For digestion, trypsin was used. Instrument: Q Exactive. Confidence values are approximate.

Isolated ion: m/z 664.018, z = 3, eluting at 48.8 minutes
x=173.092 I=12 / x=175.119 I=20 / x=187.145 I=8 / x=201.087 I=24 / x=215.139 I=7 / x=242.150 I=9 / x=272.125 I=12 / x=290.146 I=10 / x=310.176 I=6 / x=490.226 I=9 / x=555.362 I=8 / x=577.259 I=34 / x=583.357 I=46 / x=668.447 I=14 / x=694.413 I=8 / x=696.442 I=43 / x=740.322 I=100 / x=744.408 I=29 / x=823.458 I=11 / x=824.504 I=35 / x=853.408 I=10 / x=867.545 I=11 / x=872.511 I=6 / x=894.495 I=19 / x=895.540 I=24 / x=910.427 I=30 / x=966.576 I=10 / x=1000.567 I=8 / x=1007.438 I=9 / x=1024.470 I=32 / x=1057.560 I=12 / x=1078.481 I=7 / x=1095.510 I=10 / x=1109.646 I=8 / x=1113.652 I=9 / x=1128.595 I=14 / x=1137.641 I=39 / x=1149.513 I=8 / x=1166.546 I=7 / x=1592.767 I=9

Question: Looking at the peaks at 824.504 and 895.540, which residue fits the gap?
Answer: The match is alanine (A): gap 71.036, residue mass 71.037.

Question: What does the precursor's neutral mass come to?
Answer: Neutral mass = 3 × (m/z − 1.00728) = 1989.032 Da.

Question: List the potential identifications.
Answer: LRELAIQAANGIYSAEDR, very strong

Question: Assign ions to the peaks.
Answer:
m/z 175.119: y1
m/z 242.150: internal IQ
m/z 290.146: y2
m/z 490.226: y4
m/z 555.362: a5
m/z 577.259: y5
m/z 583.357: b5
m/z 668.447: a6
m/z 696.442: b6
m/z 740.322: y6
m/z 824.504: b7
m/z 853.408: y7
m/z 867.545: a8
m/z 895.540: b8
m/z 910.427: y8
m/z 966.576: b9
m/z 1007.438: y9-17
m/z 1024.470: y9
m/z 1078.481: y10-17
m/z 1095.510: y10
m/z 1109.646: a11
m/z 1137.641: b11
m/z 1149.513: y11-17
m/z 1166.546: y11
Another precursor seems to contribute: AEAYAEASLLYK/2 at m/z 664.84, with b2 201.087, b3 272.125, y2 310.176, y6 694.413, y7 823.458, y8 894.495, y9 1057.560, y10 1128.595